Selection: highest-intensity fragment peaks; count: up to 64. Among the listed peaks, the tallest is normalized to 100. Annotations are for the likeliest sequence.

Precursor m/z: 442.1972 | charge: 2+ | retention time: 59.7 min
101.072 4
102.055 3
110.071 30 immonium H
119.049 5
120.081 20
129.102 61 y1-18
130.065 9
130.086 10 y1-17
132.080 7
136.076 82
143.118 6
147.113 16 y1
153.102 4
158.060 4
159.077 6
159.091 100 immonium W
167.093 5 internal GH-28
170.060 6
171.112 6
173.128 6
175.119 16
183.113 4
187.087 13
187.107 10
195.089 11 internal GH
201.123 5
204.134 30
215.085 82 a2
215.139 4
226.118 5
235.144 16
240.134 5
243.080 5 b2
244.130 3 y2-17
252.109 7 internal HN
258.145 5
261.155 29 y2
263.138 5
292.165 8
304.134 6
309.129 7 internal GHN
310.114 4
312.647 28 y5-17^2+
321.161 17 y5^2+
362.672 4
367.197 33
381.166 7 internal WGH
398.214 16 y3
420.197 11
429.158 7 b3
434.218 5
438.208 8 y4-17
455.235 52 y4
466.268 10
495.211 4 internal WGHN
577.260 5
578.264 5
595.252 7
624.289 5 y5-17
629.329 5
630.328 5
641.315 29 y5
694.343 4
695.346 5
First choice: C(pyrocam)VWGHNK
Reliability: favoured, 75%

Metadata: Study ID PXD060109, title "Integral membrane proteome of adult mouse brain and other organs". The sample under study is from Mus musculus. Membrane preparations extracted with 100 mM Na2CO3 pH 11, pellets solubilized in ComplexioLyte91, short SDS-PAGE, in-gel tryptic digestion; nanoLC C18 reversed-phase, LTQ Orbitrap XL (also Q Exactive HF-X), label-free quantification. Sample details: genotype: wild type; material: bladder; extract: integral membrane fraction (carbonate-extracted); time: adult. Digest: trypsin.